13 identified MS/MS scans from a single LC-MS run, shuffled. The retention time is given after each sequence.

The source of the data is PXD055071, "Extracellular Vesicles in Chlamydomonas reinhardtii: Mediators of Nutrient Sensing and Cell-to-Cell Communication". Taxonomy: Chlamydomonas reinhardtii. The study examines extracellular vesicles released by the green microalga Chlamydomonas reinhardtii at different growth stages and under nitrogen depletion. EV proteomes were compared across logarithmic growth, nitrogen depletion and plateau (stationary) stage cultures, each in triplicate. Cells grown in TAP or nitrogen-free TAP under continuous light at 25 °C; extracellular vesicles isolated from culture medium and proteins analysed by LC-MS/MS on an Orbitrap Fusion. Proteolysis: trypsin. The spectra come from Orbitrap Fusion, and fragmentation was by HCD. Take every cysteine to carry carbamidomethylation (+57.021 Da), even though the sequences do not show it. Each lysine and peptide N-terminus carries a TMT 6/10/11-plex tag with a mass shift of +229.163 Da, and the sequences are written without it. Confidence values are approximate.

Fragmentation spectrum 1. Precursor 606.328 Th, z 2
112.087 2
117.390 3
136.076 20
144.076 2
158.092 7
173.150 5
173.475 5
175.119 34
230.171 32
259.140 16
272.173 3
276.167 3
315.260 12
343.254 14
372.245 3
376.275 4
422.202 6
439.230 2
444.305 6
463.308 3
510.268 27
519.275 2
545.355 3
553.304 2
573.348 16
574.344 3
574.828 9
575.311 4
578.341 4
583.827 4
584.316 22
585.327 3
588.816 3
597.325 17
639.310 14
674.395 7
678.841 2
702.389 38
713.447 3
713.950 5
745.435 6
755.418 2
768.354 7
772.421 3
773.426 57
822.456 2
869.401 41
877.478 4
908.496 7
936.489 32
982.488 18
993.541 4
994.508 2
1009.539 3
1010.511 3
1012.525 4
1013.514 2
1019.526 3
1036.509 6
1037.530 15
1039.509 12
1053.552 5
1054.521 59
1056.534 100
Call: LTEEAYTR
Probability correct: 99%
Also possible: -
Peak annotations:
112.087: immonium R-NH3
136.076: immonium Y
158.092: y1-NH3+
175.119: y1+
230.171: whole tag
259.140: y2-NH3+
276.167: y2+
315.260: a1+
343.254: b1+
422.202: y3-NH3+
439.230: y3+
444.305: b2+
510.268: y4+
545.355: a3+
573.348: b3+
597.325: precursor-H2O++
639.310: y5+
674.395: a4+
702.389: b4+
745.435: a5+
755.418: b5-H2O+
768.354: y6+
773.426: b5+
869.401: y7+
908.496: a6+
936.489: b6+
1009.539: a7+
1019.526: b7-H2O+
1037.530: b7+
tR = 12.7 min

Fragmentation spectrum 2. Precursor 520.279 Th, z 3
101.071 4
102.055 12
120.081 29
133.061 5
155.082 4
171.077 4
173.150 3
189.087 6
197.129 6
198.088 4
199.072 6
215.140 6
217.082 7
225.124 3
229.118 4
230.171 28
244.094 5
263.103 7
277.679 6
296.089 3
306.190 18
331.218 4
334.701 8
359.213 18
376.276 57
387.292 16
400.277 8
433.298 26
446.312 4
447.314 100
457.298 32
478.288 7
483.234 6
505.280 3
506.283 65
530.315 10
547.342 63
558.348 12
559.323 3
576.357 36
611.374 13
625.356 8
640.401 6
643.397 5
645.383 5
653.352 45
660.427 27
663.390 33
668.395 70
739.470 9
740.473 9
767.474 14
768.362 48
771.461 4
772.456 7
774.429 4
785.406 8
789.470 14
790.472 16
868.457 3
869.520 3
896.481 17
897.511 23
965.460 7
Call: EFFDQSEAK
Probability correct: 99%
Also possible: -
Peak annotations:
101.071: immonium Q
102.055: immonium E
120.081: immonium F
189.087: internal-SE-CO
199.072: internal-SE-H2O
217.082: internal-SE
230.171: whole tag
244.094: internal-DQ
263.103: internal-FD
331.218: a1+
359.213: b1+
376.276: y1+
447.314: y2+
478.288: a2+
506.283: b2+
558.348: y3-H2O+
576.357: y3+
625.356: a3+
645.383: y4-H2O+
653.352: b3+
663.390: y4+
774.429: y5-NH3+
965.460: b6-H2O+
tR = 19.9 min

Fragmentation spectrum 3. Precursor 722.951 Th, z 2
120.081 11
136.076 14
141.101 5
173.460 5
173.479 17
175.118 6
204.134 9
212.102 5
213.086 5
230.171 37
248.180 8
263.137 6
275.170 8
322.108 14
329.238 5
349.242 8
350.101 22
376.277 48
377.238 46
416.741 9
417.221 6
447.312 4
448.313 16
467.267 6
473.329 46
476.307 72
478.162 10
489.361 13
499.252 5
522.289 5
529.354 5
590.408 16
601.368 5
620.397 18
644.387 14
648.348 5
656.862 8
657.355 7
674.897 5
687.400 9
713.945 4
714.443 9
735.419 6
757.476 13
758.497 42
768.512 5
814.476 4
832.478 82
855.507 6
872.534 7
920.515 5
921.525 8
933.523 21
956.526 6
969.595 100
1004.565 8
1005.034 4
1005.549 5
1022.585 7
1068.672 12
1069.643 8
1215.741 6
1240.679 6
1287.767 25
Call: FVPNPATIK
Probability correct: 99%
Also possible: -
Peak annotations:
120.081: immonium F
212.102: internal-PN
230.171: whole tag
349.242: a1+
376.277: y1+
377.238: b1+
448.313: a2+
476.307: b2+
489.361: y2+
590.408: y3+
687.400: b4+
713.945: precursor-H2O++
714.443: precursor-NH3++
758.497: y5+
855.507: b6+
872.534: y6+
956.526: b7+
969.595: y7+
1068.672: y8+
1069.643: b8+
tR = 26.0 min

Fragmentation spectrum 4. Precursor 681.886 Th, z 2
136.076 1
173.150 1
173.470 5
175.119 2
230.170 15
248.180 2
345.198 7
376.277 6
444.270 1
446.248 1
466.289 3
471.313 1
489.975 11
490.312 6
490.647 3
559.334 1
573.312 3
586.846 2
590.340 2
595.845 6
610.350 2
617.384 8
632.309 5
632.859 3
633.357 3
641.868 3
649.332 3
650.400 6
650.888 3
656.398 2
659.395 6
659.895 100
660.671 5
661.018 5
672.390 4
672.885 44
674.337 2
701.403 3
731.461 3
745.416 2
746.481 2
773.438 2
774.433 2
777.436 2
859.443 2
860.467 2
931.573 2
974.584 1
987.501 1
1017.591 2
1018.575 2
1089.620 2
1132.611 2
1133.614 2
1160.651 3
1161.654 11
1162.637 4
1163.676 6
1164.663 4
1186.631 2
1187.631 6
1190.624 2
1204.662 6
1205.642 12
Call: DTADLNQK
Probability correct: 95%
Also possible: -
Peak annotations:
230.170: whole tag
345.198: b1+
376.277: y1+
446.248: b2+
632.309: b4+
672.885: precursor-H2O++
731.461: y4+
859.443: b6+
987.501: b7+
1018.575: y7+
tR = 11.0 min

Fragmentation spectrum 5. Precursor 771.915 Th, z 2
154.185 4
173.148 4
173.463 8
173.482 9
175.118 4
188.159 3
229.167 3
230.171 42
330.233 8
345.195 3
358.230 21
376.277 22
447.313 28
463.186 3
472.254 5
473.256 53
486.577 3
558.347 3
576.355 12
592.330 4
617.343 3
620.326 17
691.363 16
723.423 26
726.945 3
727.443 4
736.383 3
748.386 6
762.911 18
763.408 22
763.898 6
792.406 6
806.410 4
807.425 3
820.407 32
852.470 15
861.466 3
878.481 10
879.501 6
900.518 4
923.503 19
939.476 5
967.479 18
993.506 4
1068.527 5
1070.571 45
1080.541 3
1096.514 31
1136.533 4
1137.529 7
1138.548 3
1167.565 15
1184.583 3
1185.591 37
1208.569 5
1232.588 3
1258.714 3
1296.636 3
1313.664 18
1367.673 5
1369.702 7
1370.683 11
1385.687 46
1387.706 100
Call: QDFAEFEAK
Probability correct: 99%
Also possible: -
Peak annotations:
230.171: whole tag
330.233: a1+
358.230: b1+
376.277: y1+
447.313: y2+
463.186: internal-DFAE
473.256: b2+
558.347: y3-H2O+
576.355: y3+
592.330: a3+
620.326: b3+
691.363: b4+
723.423: y4+
762.911: precursor-H2O++
763.408: precursor-NH3++
792.406: a5+
820.407: b5+
852.470: y5+
923.503: y6+
939.476: a6+
967.479: b6+
1068.527: a7+
1070.571: y7+
1096.514: b7+
1167.565: b8+
1185.591: y8+
tR = 22.7 min

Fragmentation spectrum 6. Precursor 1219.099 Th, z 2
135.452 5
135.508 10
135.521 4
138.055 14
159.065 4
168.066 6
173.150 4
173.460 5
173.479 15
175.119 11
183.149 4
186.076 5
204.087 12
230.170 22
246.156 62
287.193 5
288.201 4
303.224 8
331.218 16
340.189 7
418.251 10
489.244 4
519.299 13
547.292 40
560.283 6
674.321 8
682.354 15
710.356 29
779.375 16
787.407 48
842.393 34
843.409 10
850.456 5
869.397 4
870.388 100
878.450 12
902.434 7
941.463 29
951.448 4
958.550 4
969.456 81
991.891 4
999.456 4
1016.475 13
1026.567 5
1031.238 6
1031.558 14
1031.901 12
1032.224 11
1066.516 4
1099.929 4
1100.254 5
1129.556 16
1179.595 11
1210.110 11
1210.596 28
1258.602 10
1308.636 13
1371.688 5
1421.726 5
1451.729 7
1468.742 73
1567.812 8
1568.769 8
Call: TSEYCVPIEINDINAQDAR
Probability correct: 99%
Also possible: -
Peak annotations:
175.119: y1+
230.170: whole tag
246.156: y2+
303.224: a1+
331.218: b1+
340.189: internal-PIE
418.251: b2+
489.244: y4+
519.299: a3+
547.292: b3+
560.283: y5+
674.321: y6+
710.356: b4+
787.407: y7+
842.393: a5+
870.388: b5+
902.434: y8+
941.463: a6+
951.448: b6-H2O+
969.456: b6+
999.456: y9-NH3+
1016.475: y9+
1066.516: b7+
1129.556: y10+
1179.595: b8+
1210.596: precursor-NH3++
1258.602: y11+
1308.636: b9+
1371.688: y12+
1421.726: b10+
1451.729: y13-NH3+
1468.742: y13+
1567.812: y14+
tR = 26.7 min

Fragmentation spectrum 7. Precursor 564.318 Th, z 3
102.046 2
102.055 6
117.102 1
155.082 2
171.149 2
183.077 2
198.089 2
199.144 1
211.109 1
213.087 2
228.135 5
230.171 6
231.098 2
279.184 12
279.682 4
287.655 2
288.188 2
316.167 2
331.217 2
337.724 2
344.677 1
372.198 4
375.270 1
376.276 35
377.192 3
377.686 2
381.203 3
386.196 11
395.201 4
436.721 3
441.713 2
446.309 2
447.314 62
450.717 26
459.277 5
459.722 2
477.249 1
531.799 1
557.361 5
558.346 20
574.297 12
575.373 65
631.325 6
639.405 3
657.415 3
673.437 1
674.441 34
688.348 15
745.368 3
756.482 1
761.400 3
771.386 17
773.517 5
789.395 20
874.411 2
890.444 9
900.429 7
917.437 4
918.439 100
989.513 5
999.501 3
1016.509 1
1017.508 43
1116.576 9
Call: TQDGGTEVVQAK
Probability correct: 99%
Also possible: -
Peak annotations:
102.055: immonium E
171.149: internal-VV-CO
199.144: internal-VV
213.087: internal-TE-H2O
228.135: internal-VQ
230.171: whole tag
231.098: internal-TE
288.188: y3++
331.217: b1+
337.724: y4++
376.276: y1+
447.314: y2+
459.277: b2+
557.361: y3-H2O+
558.346: y3-NH3+
575.373: y3+
631.325: b4+
657.415: y4-NH3+
674.441: y4+
688.348: b5+
756.482: y5-NH3+
761.400: a6+
771.386: b6-H2O+
773.517: y5+
789.395: b6+
890.444: a7+
900.429: b7-H2O+
918.439: b7+
989.513: a8+
999.501: b8-H2O+
1017.508: b8+
1116.576: b9+
tR = 11.9 min

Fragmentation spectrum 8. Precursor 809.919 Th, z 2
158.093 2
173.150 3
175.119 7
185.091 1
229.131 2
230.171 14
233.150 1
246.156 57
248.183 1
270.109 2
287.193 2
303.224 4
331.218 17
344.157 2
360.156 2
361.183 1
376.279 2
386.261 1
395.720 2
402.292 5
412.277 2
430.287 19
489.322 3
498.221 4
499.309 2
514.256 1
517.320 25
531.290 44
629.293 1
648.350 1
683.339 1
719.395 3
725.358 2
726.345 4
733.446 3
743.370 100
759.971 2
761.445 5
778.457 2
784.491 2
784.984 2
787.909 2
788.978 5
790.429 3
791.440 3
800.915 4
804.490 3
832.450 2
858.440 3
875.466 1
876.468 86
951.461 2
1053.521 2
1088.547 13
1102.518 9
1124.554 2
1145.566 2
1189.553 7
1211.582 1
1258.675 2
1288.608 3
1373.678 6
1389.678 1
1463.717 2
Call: TVSPFDPDGLDAR
Probability correct: 99%
Also possible: -
Peak annotations:
158.093: y1-NH3+
175.119: y1+
185.091: internal-SP
229.131: y2-NH3+
230.171: whole tag
246.156: y2+
270.109: internal-PDG
303.224: a1+
331.218: b1+
344.157: y3-NH3+
360.156: internal-PFD
361.183: y3+
402.292: a2+
412.277: b2-H2O+
430.287: b2+
489.322: a3+
498.221: internal-PDGLD
499.309: b3-H2O+
517.320: b3+
531.290: y5+
629.293: y6-NH3+
725.358: y7-H2O+
726.345: y7-NH3+
733.446: a5+
743.370: y7+
761.445: b5+
800.915: precursor-H2O++
876.468: b6+
1088.547: b8+
1102.518: y10+
1145.566: b9+
1189.553: y11+
1288.608: y12+
1373.678: b11+
tR = 23.2 min

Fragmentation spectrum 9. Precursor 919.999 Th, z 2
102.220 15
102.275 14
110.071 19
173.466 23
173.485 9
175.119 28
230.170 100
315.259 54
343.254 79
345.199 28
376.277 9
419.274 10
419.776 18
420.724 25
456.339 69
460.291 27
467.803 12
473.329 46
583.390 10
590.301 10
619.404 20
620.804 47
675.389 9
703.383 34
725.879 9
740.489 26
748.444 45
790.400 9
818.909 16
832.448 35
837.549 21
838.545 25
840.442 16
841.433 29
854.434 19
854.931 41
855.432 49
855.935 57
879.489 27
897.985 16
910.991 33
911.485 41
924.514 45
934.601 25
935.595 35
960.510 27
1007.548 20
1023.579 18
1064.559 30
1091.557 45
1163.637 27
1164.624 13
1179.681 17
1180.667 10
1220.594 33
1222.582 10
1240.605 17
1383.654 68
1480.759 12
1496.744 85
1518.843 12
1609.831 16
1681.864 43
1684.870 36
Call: ILYEMQGVSETIAR
Probability correct: 99%
Also possible: -
Peak annotations:
175.119: y1+
230.170: whole tag
315.259: a1+
343.254: b1+
456.339: b2+
460.291: y4+
619.404: b3+
748.444: b4+
832.448: y8+
879.489: b5+
910.991: precursor-H2O++
911.485: precursor-NH3++
960.510: y9+
1007.548: b6+
1064.559: b7+
1091.557: y10+
1163.637: b8+
1220.594: y11+
1383.654: y12+
1480.759: b11+
1496.744: y13+
tR = 32.1 min

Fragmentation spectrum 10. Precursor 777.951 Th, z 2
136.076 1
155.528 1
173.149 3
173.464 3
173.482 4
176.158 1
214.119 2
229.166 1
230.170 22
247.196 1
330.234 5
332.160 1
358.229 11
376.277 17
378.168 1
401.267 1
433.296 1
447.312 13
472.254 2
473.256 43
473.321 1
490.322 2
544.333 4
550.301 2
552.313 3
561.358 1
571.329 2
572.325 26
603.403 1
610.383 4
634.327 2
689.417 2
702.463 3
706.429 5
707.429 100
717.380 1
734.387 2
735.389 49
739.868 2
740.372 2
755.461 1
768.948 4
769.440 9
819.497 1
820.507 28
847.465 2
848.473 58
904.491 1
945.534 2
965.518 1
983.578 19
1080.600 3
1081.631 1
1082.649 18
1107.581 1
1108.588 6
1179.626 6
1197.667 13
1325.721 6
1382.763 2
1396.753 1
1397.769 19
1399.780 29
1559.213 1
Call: QDVYLPYAK
Probability correct: 99%
Also possible: -
Peak annotations:
136.076: immonium Y
230.170: whole tag
330.234: a1+
332.160: internal-PYA
358.229: b1+
376.277: y1+
378.168: internal-DVY
447.312: y2+
473.256: b2+
544.333: a3+
572.325: b3+
610.383: y3+
689.417: y4-H2O+
707.429: y4+
717.380: b4-H2O+
735.389: b4+
768.948: precursor-H2O++
769.440: precursor-NH3++
820.507: y5+
848.473: b5+
945.534: b6+
983.578: y6+
1080.600: a7+
1082.649: y7+
1108.588: b7+
1179.626: b8+
1197.667: y8+
tR = 23.7 min

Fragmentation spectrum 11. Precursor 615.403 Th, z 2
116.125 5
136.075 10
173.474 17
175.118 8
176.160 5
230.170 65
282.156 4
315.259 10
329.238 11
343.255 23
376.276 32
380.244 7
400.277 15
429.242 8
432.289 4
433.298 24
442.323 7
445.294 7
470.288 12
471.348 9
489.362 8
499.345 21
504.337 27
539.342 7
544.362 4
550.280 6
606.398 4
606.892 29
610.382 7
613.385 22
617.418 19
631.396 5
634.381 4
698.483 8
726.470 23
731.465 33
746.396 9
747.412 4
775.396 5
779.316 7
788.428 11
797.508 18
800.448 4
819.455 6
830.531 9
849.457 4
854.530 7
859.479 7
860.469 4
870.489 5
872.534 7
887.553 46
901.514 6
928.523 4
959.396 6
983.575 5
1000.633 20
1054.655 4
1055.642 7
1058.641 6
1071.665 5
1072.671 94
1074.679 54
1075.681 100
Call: LGVNLAGK
Probability correct: 99%
Also possible: -
Peak annotations:
230.170: whole tag
315.259: a1+
343.255: b1+
376.276: y1+
400.277: b2+
433.298: y2+
471.348: a3+
499.345: b3+
504.337: y3+
606.398: precursor-H2O++
606.892: precursor-NH3++
613.385: b4+
617.418: y4+
726.470: b5+
731.465: y5+
797.508: b6+
830.531: y6+
854.530: b7+
887.553: y7+
tR = 22.7 min

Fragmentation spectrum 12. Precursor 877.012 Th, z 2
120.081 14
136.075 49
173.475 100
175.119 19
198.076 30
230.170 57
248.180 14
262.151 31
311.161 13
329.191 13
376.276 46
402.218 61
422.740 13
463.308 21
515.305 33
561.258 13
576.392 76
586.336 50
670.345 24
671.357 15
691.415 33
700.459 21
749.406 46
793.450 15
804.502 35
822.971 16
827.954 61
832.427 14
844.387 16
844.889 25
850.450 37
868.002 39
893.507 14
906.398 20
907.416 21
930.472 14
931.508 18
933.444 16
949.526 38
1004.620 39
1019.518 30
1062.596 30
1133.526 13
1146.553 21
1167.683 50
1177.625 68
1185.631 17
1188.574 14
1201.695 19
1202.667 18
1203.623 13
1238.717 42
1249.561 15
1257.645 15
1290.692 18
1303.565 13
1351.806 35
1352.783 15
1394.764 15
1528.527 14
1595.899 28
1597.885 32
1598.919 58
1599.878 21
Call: GDIAYTVLDLSK
Probability correct: 99%
Also possible: -
Peak annotations:
136.075: immonium Y
230.170: whole tag
376.276: y1+
402.218: b2+
463.308: y2+
515.305: b3+
576.392: y3+
586.336: b4+
691.415: y4+
749.406: b5+
804.502: y5+
850.450: b6+
868.002: precursor-H2O++
931.508: b7-H2O+
949.526: b7+
1004.620: y7+
1062.596: b8+
1167.683: y8+
1177.625: b9+
1238.717: y9+
1351.806: y10+
tR = 32.8 min

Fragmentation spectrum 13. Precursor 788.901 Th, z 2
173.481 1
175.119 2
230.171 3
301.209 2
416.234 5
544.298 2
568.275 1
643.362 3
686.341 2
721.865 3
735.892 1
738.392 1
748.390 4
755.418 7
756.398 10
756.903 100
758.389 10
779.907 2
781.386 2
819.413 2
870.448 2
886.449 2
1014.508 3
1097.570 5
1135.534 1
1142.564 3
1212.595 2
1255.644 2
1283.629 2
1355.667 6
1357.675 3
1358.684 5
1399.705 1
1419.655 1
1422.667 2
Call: ADQVDQQQLM(ox)R
Probability correct: 99%
Also possible: -
Peak annotations:
175.119: y1+
230.171: whole tag
301.209: b1+
416.234: b2+
544.298: b3+
643.362: b4+
755.418: y6-CH4SO+
756.903: precursor-CH4SO++
758.389: b5+
819.413: y6+
870.448: y7-CH4SO+
886.449: b6+
1014.508: b7+
1097.570: y9-CH4SO+
1142.564: b8+
1212.595: y10-CH4SO+
1255.644: b9+
tR = 9.6 min